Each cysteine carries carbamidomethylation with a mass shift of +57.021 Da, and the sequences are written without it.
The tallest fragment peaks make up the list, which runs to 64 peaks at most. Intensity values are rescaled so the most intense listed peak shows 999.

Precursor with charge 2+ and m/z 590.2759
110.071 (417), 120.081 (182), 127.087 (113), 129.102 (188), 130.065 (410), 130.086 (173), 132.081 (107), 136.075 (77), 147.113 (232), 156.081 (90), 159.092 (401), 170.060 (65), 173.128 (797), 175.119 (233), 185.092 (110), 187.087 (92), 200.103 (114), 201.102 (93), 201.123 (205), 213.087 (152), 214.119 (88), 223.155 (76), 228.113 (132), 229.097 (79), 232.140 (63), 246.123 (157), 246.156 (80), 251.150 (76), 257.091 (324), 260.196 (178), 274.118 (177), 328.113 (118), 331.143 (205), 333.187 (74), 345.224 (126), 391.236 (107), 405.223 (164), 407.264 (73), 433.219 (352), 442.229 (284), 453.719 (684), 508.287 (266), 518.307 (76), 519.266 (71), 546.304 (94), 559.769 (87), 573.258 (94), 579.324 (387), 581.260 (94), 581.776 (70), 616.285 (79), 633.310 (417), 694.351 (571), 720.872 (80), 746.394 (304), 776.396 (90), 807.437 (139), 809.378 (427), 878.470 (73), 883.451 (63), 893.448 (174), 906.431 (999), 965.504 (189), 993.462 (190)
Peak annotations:
y8	906.43
y8(2+)	453.72
y6	694.35
y7	809.38
imm(W)	159.09
y5	579.32
y4	508.29
y1	175.12
y9	993.46
b2	274.12
a2	246.12
y3	345.22
int PDD	328.11
y2	246.16
imm(Y)	136.08
Candidates:
  WSPDDAYVAR, probability 0.99
Formula: C53H74N14O17
Precursor mass error: +1.4 ppm
Explained intensity: 38%
From protein: Eukaryotic translation initiation factor 3 subunit B (PRT1, A0A0F7SQ31)
Protein positions: 309-318
Taxon: Phaffia rhodozyma
Neutral mass: 1178.537 Da
Order taken from the database: none

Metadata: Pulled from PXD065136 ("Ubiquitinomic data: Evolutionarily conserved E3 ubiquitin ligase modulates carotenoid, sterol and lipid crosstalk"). The sample originates from Phaffia rhodozyma. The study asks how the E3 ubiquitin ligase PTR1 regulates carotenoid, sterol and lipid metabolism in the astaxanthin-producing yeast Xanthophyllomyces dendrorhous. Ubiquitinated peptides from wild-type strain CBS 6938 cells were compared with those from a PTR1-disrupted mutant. Conditions of this sample: strain: CBS 6938; material: cells; time: 12 h culture; extract: K-ε-GG ubiquitin remnant peptide enrichment. Digestion of the proteins employed trypsin. The mass spectrometer used was Q Exactive HF-X, with HCD as the fragmentation method.